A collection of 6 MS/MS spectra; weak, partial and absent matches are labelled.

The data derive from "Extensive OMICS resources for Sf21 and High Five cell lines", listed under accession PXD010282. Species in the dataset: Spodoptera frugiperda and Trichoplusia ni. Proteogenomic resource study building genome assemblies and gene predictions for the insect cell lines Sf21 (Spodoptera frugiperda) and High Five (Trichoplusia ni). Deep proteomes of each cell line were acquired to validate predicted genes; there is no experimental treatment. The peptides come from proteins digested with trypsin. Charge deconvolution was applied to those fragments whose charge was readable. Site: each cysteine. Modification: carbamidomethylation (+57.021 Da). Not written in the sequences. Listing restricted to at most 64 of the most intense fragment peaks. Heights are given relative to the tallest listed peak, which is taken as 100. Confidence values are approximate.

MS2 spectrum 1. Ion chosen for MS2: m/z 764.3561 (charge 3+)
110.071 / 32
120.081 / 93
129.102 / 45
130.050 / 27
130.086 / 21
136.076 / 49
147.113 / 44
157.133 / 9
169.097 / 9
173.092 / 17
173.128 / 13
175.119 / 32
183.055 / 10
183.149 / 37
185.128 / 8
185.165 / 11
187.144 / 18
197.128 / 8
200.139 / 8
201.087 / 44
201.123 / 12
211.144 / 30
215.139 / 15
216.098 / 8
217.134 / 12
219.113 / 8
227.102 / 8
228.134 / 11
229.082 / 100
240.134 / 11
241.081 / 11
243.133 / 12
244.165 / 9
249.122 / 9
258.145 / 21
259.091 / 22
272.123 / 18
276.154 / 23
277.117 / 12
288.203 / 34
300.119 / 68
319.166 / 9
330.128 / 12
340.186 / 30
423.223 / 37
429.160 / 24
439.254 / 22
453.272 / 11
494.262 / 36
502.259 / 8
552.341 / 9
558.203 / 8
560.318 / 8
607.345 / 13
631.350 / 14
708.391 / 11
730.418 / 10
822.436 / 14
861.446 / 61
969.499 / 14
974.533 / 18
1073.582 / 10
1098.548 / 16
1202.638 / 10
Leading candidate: no peptide assigned

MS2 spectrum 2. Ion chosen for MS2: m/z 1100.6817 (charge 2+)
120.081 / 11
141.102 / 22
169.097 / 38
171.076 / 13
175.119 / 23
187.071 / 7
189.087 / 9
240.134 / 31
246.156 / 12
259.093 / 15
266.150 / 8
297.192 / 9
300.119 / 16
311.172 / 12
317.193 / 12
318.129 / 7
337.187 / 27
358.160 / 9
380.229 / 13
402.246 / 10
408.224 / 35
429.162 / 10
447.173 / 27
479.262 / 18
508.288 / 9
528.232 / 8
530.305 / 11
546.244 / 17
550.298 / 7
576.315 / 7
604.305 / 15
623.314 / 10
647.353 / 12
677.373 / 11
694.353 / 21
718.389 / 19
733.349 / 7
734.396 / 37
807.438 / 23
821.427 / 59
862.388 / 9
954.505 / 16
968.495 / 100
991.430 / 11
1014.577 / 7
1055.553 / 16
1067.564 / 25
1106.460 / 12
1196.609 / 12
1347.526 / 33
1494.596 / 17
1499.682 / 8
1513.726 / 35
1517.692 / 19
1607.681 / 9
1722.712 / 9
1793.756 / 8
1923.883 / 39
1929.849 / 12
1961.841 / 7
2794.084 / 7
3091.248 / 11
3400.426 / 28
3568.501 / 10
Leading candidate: unidentified

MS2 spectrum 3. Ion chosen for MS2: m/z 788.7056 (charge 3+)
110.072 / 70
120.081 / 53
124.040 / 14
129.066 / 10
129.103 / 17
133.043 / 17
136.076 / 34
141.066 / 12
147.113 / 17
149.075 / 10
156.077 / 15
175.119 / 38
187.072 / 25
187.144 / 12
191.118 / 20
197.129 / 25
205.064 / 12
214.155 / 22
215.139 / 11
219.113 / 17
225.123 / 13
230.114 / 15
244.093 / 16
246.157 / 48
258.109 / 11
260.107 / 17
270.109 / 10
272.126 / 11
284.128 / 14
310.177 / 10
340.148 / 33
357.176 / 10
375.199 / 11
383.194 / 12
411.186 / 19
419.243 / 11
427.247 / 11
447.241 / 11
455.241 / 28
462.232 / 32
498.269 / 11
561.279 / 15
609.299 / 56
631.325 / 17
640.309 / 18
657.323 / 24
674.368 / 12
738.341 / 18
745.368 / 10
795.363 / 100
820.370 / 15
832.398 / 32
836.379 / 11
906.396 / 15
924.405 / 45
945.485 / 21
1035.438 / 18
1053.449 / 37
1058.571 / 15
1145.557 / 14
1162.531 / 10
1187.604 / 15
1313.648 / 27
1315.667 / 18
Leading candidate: no reliable match

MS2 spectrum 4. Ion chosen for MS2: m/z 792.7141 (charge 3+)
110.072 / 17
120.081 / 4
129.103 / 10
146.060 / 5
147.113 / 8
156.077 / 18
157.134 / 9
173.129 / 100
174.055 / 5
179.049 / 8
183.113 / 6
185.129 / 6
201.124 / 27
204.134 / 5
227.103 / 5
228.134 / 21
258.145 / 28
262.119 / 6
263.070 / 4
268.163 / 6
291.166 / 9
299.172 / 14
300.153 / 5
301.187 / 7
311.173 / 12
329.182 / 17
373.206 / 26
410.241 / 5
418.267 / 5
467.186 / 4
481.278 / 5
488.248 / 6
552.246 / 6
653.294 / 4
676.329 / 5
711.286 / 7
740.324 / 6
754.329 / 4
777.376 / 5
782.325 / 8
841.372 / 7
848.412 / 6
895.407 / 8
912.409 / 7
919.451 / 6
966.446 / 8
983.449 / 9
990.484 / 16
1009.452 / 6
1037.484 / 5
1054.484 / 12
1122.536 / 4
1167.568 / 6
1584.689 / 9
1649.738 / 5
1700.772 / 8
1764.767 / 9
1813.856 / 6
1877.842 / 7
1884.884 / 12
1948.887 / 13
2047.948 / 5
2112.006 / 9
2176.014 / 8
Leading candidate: unassigned

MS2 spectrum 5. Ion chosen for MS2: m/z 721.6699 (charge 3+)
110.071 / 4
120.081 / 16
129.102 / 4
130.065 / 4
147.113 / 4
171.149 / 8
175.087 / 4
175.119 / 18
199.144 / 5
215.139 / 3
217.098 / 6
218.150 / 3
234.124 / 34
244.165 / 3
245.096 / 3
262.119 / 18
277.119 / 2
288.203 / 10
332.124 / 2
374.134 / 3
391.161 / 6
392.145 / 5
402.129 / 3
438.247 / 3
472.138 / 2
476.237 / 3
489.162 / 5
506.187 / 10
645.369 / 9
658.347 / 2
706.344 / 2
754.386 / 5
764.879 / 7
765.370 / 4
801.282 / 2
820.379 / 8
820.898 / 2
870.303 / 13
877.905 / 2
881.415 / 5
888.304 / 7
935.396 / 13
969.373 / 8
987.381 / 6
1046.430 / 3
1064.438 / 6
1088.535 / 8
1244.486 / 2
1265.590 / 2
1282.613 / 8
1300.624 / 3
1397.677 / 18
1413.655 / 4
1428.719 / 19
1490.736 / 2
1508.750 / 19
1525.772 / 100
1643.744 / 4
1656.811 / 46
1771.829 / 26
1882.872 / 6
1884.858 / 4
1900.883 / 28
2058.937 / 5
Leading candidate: unassigned

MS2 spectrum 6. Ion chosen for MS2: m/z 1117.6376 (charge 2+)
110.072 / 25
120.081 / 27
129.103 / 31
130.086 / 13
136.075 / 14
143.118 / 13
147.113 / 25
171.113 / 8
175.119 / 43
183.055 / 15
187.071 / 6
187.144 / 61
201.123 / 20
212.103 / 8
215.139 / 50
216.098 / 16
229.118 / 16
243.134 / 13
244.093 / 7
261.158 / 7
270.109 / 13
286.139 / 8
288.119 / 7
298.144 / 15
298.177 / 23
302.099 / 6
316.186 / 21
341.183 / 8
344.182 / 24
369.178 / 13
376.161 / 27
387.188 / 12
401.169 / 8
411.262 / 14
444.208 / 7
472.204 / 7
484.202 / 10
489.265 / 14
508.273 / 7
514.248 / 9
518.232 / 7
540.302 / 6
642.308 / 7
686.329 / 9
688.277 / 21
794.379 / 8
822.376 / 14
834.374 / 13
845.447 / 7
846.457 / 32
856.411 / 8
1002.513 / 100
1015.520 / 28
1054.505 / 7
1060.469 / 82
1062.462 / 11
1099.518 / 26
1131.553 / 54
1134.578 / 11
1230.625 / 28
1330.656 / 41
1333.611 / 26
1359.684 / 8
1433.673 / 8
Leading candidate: no confident match